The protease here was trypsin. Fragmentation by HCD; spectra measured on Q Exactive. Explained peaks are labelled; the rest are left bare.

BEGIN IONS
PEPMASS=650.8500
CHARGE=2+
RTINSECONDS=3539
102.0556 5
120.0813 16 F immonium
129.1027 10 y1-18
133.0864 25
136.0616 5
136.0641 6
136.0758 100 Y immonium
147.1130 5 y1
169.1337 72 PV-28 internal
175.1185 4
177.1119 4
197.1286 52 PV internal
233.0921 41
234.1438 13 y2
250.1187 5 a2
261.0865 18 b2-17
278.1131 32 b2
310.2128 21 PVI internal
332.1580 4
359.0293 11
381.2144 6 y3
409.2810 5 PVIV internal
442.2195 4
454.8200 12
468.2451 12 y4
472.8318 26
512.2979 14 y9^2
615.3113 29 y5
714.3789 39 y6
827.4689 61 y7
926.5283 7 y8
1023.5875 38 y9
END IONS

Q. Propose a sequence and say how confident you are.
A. YNPVIVFSFSK (confidence 0.99)